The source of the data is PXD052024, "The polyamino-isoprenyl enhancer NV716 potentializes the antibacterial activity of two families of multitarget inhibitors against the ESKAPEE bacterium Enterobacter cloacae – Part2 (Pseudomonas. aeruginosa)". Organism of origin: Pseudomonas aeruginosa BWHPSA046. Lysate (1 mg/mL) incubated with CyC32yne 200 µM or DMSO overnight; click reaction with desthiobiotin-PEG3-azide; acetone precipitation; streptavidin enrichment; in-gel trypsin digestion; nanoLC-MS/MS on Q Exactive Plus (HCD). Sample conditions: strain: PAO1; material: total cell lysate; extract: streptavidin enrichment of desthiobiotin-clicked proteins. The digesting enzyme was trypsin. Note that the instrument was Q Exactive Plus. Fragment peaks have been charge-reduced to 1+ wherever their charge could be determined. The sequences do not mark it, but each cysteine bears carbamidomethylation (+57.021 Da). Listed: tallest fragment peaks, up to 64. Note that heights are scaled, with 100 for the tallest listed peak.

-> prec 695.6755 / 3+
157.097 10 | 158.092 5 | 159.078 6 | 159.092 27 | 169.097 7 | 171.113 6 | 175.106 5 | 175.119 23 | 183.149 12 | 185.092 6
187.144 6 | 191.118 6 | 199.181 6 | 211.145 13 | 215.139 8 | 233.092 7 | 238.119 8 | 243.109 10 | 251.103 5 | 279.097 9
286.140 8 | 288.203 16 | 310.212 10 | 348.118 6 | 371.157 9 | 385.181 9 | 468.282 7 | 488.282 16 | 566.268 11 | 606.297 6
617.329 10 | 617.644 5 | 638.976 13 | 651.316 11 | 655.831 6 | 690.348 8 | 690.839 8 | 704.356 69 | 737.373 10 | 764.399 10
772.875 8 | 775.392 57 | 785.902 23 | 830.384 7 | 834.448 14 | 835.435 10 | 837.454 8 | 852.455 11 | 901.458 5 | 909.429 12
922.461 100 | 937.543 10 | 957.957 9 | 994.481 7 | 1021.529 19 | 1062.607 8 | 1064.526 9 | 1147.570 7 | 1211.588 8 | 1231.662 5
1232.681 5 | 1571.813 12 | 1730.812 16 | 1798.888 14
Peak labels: 175.119 -> y1; 651.316 -> y5; 764.399 -> y6; 901.458 -> y7; 1064.526 -> y8; 1211.588 -> y9; 606.297 -> y9++; 655.831 -> y10++; 772.875 -> y12++; 830.384 -> y13++; 1730.812 -> y14; 909.429 -> y15++; 957.957 -> y16++; 638.976 -> y16+++; 171.113 -> b2; 158.092 -> y1-NH3; 837.454 -> y7-CH4SO; 690.348 -> y11-H2O++; 690.839 -> y11-NH3++
Peptide call: GLPSADFSVFYHLM[Oxidation]SLER
ID confidence: 99%
Theoretical neutral mass: 2084.0037 Da | Mass error: +0.5 ppm | Matched intensity: 22% | Bond coverage: 12 of 17 | Protein match: NADH-quinone oxidoreductase subunit C/D (nuoC, Q9I0J9) | Species: Pseudomonas aeruginosa | Stretches of unproven order: G1-L2, F7-S8, M14-E17